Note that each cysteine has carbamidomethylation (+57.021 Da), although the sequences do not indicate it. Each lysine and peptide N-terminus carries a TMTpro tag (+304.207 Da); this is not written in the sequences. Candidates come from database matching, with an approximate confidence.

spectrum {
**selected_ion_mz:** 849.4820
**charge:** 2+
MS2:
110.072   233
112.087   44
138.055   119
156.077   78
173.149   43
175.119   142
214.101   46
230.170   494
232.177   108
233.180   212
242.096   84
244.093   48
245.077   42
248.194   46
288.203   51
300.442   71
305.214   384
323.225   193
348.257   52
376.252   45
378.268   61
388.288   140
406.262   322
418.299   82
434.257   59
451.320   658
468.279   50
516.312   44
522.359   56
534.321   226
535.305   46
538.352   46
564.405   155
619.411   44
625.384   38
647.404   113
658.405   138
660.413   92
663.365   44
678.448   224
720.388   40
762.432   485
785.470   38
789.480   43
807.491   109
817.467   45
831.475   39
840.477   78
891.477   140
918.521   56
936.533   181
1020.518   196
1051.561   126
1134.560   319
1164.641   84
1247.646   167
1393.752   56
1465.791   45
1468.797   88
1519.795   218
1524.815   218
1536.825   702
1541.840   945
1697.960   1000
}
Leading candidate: TQLDEENLK
Chance of being right: 99%
Mass error: +0.1 ppm
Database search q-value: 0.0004
From protein: Serine/threonine-protein kinase SIK3 (SIK3, Q9Y2K2)
Protein positions: 100-108
Organism: Homo sapiens
Measured neutral mass: 1696.949 Da
Stretches of unproven order: none
Matched peaks:
305.21	tag ion
378.27	a1
406.26	b1
451.32	y1
516.31	b2-H2O
534.32	b2
564.41	y2
619.41	a3
647.40	b3
678.45	y3
762.43	b4
789.48	y4-H2O
807.49	y4
840.48	precursor-H2O^2+
891.48	b5
918.52	y5-H2O
936.53	y5
1020.52	b6
1051.56	y6
1134.56	b7
1164.64	y7
1247.65	b8
1697.96	precursor

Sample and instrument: Sample species: Homo sapiens. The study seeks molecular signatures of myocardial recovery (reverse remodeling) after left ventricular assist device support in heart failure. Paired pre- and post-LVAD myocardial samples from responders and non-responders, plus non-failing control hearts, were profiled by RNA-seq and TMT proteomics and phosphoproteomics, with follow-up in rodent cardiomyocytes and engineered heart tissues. Protease for the digest: trypsin. Measured on Q Exactive HF-X. These are deconvoluted peaks, so an ion of higher charge, the precursor included, can appear at its 1+ m/z.